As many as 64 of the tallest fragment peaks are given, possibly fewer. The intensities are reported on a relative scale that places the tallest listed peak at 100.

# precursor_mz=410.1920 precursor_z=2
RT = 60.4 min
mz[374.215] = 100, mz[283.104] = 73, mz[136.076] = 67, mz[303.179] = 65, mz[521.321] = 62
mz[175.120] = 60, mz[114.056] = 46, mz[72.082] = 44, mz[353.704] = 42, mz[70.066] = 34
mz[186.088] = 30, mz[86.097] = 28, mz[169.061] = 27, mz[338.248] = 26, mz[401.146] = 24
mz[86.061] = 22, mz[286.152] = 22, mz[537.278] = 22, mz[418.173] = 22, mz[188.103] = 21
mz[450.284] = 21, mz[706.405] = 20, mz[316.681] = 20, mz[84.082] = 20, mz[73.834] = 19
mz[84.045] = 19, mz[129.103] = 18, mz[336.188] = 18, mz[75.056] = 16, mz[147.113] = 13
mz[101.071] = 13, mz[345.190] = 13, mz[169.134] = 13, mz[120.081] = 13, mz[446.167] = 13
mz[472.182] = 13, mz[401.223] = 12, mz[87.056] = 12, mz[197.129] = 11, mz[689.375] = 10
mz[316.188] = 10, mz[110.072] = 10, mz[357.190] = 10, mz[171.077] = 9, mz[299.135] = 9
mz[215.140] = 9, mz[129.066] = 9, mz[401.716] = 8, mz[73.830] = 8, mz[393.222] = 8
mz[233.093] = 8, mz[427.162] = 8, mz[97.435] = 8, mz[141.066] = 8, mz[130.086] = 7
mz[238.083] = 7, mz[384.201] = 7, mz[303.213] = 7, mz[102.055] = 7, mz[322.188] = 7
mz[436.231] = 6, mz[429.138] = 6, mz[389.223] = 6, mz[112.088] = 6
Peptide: (pyro)-QGNYAQR (confidence 0.99)
Modified residues: cyclisation to pyroglutamate on the N-terminus; Molecular formula: C34H50N12O12; Calculated mass: 818.3671 Da; From protein: Histone H2A (H2ac1, Q8CGP4); Neutral mass: 818.369 Da
Annotated peaks: 84.045: a1, 87.056: immonium N, 101.071: immonium Q, 112.088: immonium R-NH3, 136.076: immonium Y, 141.066: a2, 169.061: b2, 175.120: y1, 283.104: b3, 286.152: y2-NH3, 303.179: y2, 357.190: y3-NH3, 374.215: y3, 418.173: a4, 429.138: b4-NH3, 446.167: b4, 537.278: y4

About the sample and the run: The analysed material came from Mus musculus. Proteolysis: trypsin. The mass spectrometer used was Q Exactive Plus, with HCD as the fragmentation method.